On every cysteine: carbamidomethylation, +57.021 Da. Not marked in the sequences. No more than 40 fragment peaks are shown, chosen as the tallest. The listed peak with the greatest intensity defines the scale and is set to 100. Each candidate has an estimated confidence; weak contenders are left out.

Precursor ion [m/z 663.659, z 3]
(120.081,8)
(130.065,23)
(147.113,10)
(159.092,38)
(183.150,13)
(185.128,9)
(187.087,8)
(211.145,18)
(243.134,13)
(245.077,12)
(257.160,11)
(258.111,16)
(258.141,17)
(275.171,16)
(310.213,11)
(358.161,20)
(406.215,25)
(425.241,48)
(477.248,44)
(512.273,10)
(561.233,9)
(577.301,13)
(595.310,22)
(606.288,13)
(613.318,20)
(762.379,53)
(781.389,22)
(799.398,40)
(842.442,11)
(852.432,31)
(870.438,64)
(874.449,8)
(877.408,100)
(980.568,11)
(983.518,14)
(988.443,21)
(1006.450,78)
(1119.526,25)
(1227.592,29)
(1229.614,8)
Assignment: PLVDSTWALEDVGEAMQK
Confidence in the match: confident, 99%
Could also be: nothing close
Cleavages seen: 15 of 17; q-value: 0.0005
Matched peaks: y1 = 147.11 | y2 = 275.17 | y3 = 406.22 | y4 = 477.25 | y5 = 606.29 | y7 = 762.38 | y8 = 877.41 | y9 = 1006.45 | y10 = 1119.53 | b2 = 211.15 | b3 = 310.21 | b4 = 425.24 | b5 = 512.27 | b6 = 613.32 | b7 = 799.40 | b8 = 870.44 | b9 = 983.52 | b11 = 1227.59 | y2-H2O = 257.16 | y2-NH3 = 258.14 | y9-H2O = 988.44 | b6-H2O = 595.31 | b7-H2O = 781.39 | b8-H2O = 852.43 | a2 = 183.15 | a8 = 842.44 | internal AL = 185.13 | internal LE = 243.13 | internal ED = 245.08 | internal GEA = 258.11 | internal LED = 358.16 | imm(W) = 159.09

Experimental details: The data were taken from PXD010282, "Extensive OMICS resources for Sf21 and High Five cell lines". The study covers Spodoptera frugiperda and Trichoplusia ni. Digestion: trypsin. Fragment m/z values are singly charged equivalents where a charge could be assigned, and as recorded otherwise.